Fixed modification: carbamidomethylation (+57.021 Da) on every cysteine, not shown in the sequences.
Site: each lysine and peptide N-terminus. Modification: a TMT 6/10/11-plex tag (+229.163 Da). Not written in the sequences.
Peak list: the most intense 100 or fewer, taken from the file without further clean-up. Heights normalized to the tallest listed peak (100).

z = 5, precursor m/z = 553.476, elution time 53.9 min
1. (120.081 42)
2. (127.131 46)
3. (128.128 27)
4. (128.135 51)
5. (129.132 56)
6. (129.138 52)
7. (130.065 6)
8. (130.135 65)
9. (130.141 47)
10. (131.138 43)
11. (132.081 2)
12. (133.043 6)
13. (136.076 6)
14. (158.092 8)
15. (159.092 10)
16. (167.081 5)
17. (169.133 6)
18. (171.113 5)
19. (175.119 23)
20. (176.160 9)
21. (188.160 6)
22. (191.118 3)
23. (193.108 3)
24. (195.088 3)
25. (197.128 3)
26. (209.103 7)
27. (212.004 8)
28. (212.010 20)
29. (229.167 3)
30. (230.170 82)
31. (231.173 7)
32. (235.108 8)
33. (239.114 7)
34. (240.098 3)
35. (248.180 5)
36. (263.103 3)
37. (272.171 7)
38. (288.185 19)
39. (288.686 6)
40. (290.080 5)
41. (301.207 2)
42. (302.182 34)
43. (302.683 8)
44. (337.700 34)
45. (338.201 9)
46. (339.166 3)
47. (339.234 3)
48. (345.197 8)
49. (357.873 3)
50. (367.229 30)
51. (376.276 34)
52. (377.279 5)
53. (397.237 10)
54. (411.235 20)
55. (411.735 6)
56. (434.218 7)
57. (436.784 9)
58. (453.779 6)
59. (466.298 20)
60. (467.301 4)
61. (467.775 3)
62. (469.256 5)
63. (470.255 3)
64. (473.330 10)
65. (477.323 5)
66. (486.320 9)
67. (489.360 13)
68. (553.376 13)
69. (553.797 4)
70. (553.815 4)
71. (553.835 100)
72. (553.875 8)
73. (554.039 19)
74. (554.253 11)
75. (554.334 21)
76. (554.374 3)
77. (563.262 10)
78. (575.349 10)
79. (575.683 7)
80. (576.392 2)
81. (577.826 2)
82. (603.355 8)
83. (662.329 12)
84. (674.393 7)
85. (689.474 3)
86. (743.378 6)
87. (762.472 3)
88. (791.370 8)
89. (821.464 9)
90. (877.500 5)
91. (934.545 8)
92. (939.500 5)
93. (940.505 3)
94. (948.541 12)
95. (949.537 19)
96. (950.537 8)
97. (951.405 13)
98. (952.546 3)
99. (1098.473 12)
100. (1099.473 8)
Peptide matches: {"HVHAFIHTPTGTHFCEVEQMR": 0.99}
Calculated mass: 2762.3372 Da | Explained intensity: 62% | Backbone bonds with an ion: 14 of 20 | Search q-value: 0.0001 | Protein's organism: Mus musculus
Peaks accounted for: imm F at 120.08; reporter at 127.13; reporter at 128.13; reporter at 128.14; reporter at 129.13; reporter at 129.14; reporter at 130.14; reporter at 130.14; reporter at 131.14; imm C(cam) at 133.04; y1-17 at 158.09; y1 at 175.12; internal HA at 209.10; cleaved tag at 230.17; cleaved tag iso1 at 231.17; internal HT at 239.11; internal CE at 290.08; b3(2+) at 302.18; b3(2+) iso1 at 302.68; b4(2+) at 337.70; b4(2+) iso1 at 338.20; a1 at 339.23; b7(3+) at 357.87; b1 at 367.23; b5(2+) at 411.24; b5(2+) iso1 at 411.74; y3 at 434.22; b2 at 466.30; b2 iso1 at 467.30; b6(2+) at 467.78; internal HAFI at 469.26; internal HAFI iso1 at 470.26; y4 at 563.26; b8-18(2+) at 577.83; b3 at 603.36; y5 at 662.33; b4 at 674.39; y6 at 791.37; b5 at 821.46; b6 at 934.55; y7 at 951.41; y8 at 1098.47; y8 iso1 at 1099.47

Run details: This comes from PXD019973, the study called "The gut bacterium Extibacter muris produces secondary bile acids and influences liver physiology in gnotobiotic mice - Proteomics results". Sample origin: Mus musculus. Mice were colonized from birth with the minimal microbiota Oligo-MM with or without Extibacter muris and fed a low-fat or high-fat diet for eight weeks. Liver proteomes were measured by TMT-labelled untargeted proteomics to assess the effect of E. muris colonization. Recorded for this sample: material: liver. The digestion used trypsin. Run on Q Exactive HF.